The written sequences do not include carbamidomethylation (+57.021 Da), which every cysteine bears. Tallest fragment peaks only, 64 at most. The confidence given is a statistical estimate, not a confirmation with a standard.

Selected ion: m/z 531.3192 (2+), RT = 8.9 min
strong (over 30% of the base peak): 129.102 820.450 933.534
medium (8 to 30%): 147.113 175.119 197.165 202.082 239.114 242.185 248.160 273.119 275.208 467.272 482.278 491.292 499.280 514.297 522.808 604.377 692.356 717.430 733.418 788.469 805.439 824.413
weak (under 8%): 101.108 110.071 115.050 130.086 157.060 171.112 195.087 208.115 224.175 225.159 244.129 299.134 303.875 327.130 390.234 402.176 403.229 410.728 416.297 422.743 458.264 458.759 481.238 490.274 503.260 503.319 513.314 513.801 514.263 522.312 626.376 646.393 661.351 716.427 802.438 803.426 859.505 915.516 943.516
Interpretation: KLSELTSRK
How sure: 99%
Competing matches: nothing close
Modifications: none
Molecular formula: C45H84N14O15
Calculated monoisotopic mass: 1060.6241 Da
Precursor mass error: -0.2 ppm
Explained intensity: 55%
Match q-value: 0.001
Protein: LIM and senescent cell antigen-like-containing domain protein 2 (LIMS2, Q7Z4I7)
Position in protein: 322-330
Measured neutral mass: 1060.624 Da
Stretches of unproven order: T6-R8
What each peak is: {"820.450": "y7", "129.102": "y1-H2O", "933.534": "y8", "467.272": "y8++", "522.808": "precursor-NH3++", "604.377": "y5", "491.292": "y4", "733.418": "y6", "242.185": "b2", "147.113": "y1", "410.728": "y7++", "130.086": "y1-NH3", "522.312": "precursor-H2O++", "802.438": "y7-H2O", "803.426": "y7-NH3", "101.108": "a1", "225.159": "b2-NH3", "458.759": "y8-NH3++", "915.516": "b8", "224.175": "b2-H2O", "458.264": "b4"}

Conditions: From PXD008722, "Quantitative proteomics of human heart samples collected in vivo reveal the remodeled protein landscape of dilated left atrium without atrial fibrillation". Source species: Homo sapiens. Sample conditions: material: right atrium biopsy; clinical group: mitral valve regurgitation; fraction: 12. Protein cleavage by trypsin. Instrument: Q Exactive (fragmentation by HCD).